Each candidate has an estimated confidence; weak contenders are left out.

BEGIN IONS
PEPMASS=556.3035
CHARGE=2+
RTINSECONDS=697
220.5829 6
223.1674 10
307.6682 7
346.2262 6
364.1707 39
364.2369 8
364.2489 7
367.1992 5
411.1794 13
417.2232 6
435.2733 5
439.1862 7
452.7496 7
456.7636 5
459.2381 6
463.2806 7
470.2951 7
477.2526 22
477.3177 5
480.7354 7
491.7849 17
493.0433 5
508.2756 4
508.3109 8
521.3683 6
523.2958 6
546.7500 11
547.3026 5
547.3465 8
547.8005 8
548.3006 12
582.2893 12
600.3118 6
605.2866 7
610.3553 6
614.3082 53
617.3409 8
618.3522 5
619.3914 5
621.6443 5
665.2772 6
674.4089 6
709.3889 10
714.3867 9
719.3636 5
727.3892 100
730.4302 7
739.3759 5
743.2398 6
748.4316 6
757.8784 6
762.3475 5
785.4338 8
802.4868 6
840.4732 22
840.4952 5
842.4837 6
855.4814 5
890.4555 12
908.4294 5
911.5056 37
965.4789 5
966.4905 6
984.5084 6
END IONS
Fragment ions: 364.1707 y3, 367.1992 b4-H2O, 411.1794 internal HIC[Carbamidomethyl], 435.2733 internal ALLH, 459.2381 y4-H2O, 477.2526 y4, 477.3177 internal LLHI, 491.7849 y9++, 547.3026 precursor-H2O++, 614.3082 y5, 617.3409 b6-H2O, 727.3892 y6, 730.4302 b7-H2O, 748.4316 b7, 840.4732 y7, 890.4555 b8-H2O, 911.5056 y8, 965.4789 b9, 966.4905 b9 13C
Candidate peptides:
1. EAALLHIC[Carbamidomethyl]GK, confident, 99%
Formula: C48H82N14O14S; Precursor error: +6.2 ppm; Explained intensity: 55%; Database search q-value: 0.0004; Neutral mass: 1110.592 Da; Stretches of unproven order: C8-G9

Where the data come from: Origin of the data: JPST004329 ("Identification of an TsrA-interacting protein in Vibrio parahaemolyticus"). Recorded for this sample: organism: Vibrio parahaemolyticus; strain: RIMD2210633. Digestion protease: trypsin.